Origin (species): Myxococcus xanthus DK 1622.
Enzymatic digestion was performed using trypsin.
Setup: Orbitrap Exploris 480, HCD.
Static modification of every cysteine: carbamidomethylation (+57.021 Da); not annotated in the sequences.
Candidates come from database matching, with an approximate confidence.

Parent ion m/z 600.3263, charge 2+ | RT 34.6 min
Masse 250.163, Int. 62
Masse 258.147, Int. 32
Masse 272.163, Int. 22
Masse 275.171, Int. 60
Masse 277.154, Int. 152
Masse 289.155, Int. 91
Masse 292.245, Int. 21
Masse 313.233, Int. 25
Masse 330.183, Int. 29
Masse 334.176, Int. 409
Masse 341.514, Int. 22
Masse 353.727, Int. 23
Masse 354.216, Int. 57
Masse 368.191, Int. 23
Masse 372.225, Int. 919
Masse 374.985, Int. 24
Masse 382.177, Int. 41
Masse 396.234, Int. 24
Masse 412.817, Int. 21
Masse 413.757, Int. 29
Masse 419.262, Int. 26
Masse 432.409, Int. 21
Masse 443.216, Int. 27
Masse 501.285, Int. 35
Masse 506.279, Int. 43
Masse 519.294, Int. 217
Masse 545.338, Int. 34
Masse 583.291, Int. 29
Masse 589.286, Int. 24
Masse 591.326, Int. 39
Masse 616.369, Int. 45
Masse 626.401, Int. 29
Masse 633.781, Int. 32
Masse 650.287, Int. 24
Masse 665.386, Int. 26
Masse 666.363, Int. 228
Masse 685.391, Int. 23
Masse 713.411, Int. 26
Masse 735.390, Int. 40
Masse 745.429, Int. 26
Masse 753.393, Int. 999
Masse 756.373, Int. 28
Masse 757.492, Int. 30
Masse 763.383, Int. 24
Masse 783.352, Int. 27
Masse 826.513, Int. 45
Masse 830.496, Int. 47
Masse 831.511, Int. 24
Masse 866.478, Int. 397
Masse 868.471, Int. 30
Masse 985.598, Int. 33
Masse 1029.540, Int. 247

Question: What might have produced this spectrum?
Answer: GIYLSFFPGAK [secure, 99%]

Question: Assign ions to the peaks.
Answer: {"y7": 753.393, "y4": 372.225, "b3": 334.176, "y8": 866.478, "y9": 1029.540, "y6": 666.363, "y5": 519.294, "internal IY": 277.154, "y3": 275.171, "y4-18": 354.216, "internal SFF": 382.177, "y7-18": 735.390, "precursor-18^2+": 591.326, "y3-17": 258.147, "y7-18^2+": 368.191}
Looks chimeric with: VDLDVLTGIVR [z=2] - b4 443.216, y5 545.338, y7 757.492, y9 985.598